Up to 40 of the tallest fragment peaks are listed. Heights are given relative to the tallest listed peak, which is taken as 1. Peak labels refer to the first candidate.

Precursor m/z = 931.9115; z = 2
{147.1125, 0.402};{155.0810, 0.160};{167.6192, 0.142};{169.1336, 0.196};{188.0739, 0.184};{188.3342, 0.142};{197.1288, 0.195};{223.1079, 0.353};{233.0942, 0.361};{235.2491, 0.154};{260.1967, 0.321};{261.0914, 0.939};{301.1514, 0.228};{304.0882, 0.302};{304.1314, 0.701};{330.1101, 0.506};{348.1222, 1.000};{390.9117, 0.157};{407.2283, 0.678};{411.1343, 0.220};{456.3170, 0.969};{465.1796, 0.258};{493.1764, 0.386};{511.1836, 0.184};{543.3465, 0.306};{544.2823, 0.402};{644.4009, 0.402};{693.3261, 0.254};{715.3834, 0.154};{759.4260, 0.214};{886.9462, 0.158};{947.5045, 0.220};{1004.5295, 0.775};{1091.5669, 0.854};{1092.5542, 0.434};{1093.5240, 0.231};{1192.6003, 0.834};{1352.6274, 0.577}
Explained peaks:
  147.11 y1
  260.20 y2
  456.32 y4
  543.35 y5
  644.40 y6
  759.43 y7
  947.50 y9
  1004.53 y10
  1091.57 y11
  1192.60 y12
  1352.63 y13
  261.09 b2
  348.12 b3
  511.18 b4
  330.11 b3-H2O
  493.18 b4-H2O
  233.09 a2
  169.13 int. PV-CO
  197.13 int. PV
  411.13 int. SYC(+57.02)
Suggested sequence: MESYC(+57.02)TSGSTDTSPVIK
Chance of being right: 0.99
Other possibilities: none
Precursor mass error: +0.6 ppm | Intensity explained: 66% | Bonds covered: 13 of 16 | Protein's organism: Bos taurus | Neutral mass: 1861.808 Da | Residues the ladder does not order: M1-E2, S9-T10, P14-V15

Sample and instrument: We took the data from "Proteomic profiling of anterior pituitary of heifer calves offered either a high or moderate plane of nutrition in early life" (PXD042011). The biological source of the sample is Bos taurus. Digested with trypsin. Data were collected with HCD fragmentation on Q Exactive HF.